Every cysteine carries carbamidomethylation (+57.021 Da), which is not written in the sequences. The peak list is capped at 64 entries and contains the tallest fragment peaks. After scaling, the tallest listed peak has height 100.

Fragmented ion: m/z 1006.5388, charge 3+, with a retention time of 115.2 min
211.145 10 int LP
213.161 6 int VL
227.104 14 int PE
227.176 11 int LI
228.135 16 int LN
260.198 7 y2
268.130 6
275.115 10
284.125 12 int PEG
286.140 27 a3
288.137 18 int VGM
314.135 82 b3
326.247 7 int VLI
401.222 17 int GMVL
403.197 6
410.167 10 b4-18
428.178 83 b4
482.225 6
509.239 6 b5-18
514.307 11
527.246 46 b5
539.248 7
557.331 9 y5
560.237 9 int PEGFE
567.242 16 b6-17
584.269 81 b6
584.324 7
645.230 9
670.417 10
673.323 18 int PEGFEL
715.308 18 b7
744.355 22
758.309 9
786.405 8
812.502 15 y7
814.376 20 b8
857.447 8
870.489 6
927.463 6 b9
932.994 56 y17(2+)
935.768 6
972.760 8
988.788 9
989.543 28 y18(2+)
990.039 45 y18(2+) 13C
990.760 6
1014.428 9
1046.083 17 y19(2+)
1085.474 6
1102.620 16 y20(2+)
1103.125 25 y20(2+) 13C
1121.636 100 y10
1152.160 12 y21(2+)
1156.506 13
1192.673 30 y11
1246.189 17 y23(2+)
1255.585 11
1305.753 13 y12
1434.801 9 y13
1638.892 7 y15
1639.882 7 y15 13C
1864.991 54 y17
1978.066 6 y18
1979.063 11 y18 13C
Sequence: (+27.99)-GDLNVGMVLILPEGFELAPPDRVPAEIK (good)
Modified residues: formylation on the N-terminus
Elemental formula: C137H221N33O41S
Theoretical neutral mass: 3016.5943 Da
Mass error: +0.1 ppm
Backbone bonds with an ion: 17 of 27
Protein match: Cytochrome f (petA, P23577)
Protein's organism: Chlamydomonas reinhardtii
Observed mass: 3016.595 Da

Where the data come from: The sample was sourced from Chlamydomonas reinhardtii. The proteins had been digested by trypsin. Measurements were performed with Orbitrap Exploris 480 as the instrument.